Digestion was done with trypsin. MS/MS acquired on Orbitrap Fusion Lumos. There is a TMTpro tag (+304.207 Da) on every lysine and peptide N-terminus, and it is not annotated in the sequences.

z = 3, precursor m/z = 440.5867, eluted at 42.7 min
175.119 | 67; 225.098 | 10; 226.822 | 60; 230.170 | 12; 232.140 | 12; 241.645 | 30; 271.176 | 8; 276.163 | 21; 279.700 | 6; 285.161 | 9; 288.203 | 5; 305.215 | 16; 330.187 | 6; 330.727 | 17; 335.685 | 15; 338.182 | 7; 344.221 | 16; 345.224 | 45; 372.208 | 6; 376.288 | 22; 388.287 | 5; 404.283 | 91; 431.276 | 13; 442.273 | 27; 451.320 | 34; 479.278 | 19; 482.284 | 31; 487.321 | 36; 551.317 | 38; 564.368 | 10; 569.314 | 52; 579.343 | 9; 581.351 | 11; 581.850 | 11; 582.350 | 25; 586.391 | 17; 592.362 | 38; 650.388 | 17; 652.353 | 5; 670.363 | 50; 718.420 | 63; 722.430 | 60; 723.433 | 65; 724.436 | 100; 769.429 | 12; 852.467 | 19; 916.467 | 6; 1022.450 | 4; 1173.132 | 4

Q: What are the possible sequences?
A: VM(+15.99)VTSHLGR
Conf.: confident, 99%
Other possibilities: none

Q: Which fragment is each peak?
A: 175.12 y1, 232.14 y2, 345.22 y3, 482.28 y4, 241.65 y4++, 569.31 y5, 285.16 y5++, 670.36 y6, 335.69 y6++, 769.43 y7, 916.47 y8, 404.28 b1, 551.32 b2, 650.39 b3, 652.35 y6-H2O, 852.47 y8-CH4SO, 487.32 b2-CH4SO, 586.39 b3-CH4SO, 376.29 a1, 338.18 int. SHL, 305.22 intact tag

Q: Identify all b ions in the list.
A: b1, b2 and b3.

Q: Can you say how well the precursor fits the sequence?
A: The deviation from the calculated m/z of 440.5857 is +2.3 ppm.

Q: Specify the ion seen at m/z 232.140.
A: The ion at m/z 232.140 is y2, corresponding to the last 2 residues (GR), charge 1+.